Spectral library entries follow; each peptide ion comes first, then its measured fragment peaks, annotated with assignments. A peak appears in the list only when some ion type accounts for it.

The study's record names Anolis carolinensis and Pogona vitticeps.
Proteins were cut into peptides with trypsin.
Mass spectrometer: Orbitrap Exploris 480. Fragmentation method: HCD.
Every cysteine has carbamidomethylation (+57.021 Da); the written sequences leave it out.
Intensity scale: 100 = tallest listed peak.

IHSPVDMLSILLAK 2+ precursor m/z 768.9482
129.103: 100 (y1-H2O)
251.152: 98 (b2)
110.072: 45 (immonium H)
338.184: 43 (b3)
1199.699: 39 (y11)
1286.740: 35 (y12)
147.114: 17 (y1)
223.157: 15 (a2)
703.399: 14 (y13-H2O²⁺)
130.087: 12 (y1-NH3)
962.478: 10 (b9-H2O)
888.565: 10 (y8)
1093.584: 10 (b10)
759.945: 10 (prec-H2O²⁺)
980.504: 10 (b9)
218.150: 9 (y2)
1075.552: 9 (b10-H2O)
444.319: 9 (y4)
201.124: 8 (y2-NH3)
703.891: 7 (y13-NH3²⁺)
538.287: 7 (b10-H2O²⁺)
320.173: 6 (b3-H2O)
ID confidence: confident, 99%

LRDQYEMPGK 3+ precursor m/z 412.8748
301.188: 100 (y3)
136.076: 81 (immonium Y)
513.280: 46 (b4)
204.135: 32 (y2)
432.228: 25 (y4)
805.386: 22 (b6)
676.342: 21 (b5)
129.103: 19 (y1-H2O)
385.221: 18 (b3)
147.114: 18 (y1)
485.284: 14 (a4)
648.348: 13 (a5)
777.390: 9 (a6)
253.167: 8 (b2-NH3)
561.271: 8 (y5)
788.358: 8 (b6-NH3)
283.178: 8 (y3-H2O)
130.087: 7 (y1-NH3)
186.125: 6 (y2-H2O)
151.098: 6 (y3²⁺)
496.255: 6 (b4-NH3)
659.314: 5 (b5-NH3)
155.082: 5 (int. PG)
127.088: 4 (b2-NH3²⁺)
270.194: 4 (b2)
394.683: 3 (b6-NH3²⁺)
272.137: 3 (y5-H2O²⁺)
257.141: 2 (b4²⁺)
ID confidence: confident, 99%